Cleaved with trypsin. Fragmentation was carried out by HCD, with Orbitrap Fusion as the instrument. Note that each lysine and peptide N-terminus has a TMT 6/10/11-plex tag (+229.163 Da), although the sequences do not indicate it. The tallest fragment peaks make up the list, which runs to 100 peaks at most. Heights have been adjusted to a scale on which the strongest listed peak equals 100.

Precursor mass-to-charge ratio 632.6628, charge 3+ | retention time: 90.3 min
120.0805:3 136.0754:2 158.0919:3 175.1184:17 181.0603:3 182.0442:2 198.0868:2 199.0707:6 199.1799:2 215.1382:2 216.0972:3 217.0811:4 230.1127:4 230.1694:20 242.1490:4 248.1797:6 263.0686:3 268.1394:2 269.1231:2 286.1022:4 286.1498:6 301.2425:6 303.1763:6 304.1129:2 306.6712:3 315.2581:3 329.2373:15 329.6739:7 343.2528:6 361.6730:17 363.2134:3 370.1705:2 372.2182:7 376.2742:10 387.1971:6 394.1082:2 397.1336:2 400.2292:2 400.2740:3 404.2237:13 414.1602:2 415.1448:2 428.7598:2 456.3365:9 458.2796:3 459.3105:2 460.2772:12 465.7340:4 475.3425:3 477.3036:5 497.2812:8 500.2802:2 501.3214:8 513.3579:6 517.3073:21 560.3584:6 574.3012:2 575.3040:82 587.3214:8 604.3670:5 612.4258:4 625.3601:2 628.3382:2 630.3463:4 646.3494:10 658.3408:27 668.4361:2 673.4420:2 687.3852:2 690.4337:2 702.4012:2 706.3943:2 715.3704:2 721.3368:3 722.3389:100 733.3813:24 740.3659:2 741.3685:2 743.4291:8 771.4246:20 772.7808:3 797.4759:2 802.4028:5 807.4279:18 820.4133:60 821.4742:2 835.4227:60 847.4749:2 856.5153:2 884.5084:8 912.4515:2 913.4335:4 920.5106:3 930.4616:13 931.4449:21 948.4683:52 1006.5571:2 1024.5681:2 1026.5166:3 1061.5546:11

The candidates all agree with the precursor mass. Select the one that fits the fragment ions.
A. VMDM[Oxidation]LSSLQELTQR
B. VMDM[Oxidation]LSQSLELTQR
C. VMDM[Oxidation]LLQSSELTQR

C
The matched b and y ions number 11 for A, 11 for B and 14 for C.

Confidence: 0.99
Assigned peaks:
  175.1184 y1
  303.1763 y2
  404.2237 y3
  517.3073 y4
  646.3494 y5
  733.3813 y6
  820.4133 y7
  948.4683 y8
  1061.5546 y9
  329.2373 b1
  460.2772 b2
  575.3040 b3
  722.3389 b4
  835.4227 b5
  158.0919 y1-NH3
  286.1498 y2-NH3
  387.1971 y3-NH3
  500.2802 y4-NH3
  628.3382 y5-H2O
  715.3704 y6-H2O
  802.4028 y7-H2O
  930.4616 y8-H2O
  931.4449 y8-NH3
  465.7340 y8-H2O++
  658.3408 b4-CH4SO
  771.4246 b5-CH4SO
  884.5084 b6-CH4SO
  301.2425 a1
  807.4279 a5
  198.0868 internal QS-H2O
  199.0707 internal SE-H2O
  215.1382 internal LT
  216.0972 internal QS
  217.0811 internal SE
  230.1127 internal TQ
  242.1490 internal LQ
  263.0686 internal DM[Oxidation]
  286.1022 internal SSE-H2O
  304.1129 internal SSE
  394.1082 internal MDM[Oxidation]
  230.1694 tag ion